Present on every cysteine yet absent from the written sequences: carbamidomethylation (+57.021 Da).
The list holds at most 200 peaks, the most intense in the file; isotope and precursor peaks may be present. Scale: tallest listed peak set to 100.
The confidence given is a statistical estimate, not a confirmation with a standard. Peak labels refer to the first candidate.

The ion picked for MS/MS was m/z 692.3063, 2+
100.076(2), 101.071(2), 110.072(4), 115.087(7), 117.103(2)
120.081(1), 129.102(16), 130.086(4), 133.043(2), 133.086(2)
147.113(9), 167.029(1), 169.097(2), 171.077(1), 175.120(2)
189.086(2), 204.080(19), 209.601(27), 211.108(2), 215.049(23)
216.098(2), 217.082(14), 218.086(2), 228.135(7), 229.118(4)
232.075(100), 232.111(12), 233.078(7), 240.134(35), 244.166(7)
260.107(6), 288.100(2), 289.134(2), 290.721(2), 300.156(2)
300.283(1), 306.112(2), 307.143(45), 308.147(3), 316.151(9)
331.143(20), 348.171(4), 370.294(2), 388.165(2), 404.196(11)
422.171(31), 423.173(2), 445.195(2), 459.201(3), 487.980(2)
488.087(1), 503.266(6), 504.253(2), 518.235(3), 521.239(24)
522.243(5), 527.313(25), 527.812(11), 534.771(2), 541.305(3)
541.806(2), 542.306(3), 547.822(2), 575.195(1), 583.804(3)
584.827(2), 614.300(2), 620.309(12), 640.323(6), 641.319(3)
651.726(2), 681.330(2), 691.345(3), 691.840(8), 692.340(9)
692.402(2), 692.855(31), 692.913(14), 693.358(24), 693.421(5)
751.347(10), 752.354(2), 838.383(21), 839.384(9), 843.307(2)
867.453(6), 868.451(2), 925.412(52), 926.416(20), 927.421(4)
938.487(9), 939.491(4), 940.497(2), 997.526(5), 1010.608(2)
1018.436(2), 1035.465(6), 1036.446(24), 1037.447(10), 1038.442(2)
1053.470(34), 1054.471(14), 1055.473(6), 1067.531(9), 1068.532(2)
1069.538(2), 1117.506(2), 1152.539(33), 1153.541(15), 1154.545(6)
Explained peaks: y1 +K 147.113, y2 +C 307.143, y3 +D 422.171, y4 +V 521.239, y5 +V 620.309, y6 +M 751.347, y7 +S 838.383, y8 +S 925.412, y9 +Q 1053.470, y10 +V 1152.539, b2 +AC 232.075, b3 +V 331.143, b4 +Q 459.201, y1-H2O 129.102, y1-NH3 130.086, y2-H2O 289.134, y9-H2O 1035.465, y9-NH3 1036.446, y9-H2O^2+ 518.235, a2 204.080, int. QS 216.098, int. VQ 228.135, int. CV-CO 232.111, int. CV 260.107, int. SSM-H2O 288.100, int. SSM 306.112, int. CVQ 388.165, imm(Q) 101.071, imm(C(cam)) 133.043, b2 iso1 233.078, y2 iso1 308.147, y3 iso1 423.173, y4 iso1 522.243, y6 iso1 752.354, y7 iso1 839.384, y8 iso1 926.416, y8 iso2 927.421, y9-NH3 iso1 1037.447, y9-NH3 iso2 1038.442, y9 iso1 1054.471, y9 iso2 1055.473, y10 iso1 1153.541, y10 iso2 1154.545
Match: ACVQSSMVVDCK
Estimated confidence: secure, 99%
Calculated mass: 1382.5992 Da; Share of listed intensity explained: 60%; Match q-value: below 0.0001; Protein's organism: Cupriavidus necator; Residues the ladder does not order: A1-C2

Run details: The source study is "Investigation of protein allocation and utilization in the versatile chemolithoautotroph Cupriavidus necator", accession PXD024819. Sampled organism(s): Cupriavidus necator H16. Recorded for this sample: strain: H16 (DSM 428); genome: GCA_000009285.2; material: whole cells; setting: chemostat steady state; medium: minimal medium, ammonium limitation (fructose carbon source); dilution rate: 0.20 per hour. The proteins had been digested by trypsin. Fragmentation was carried out by HCD, with Q Exactive HF as the instrument.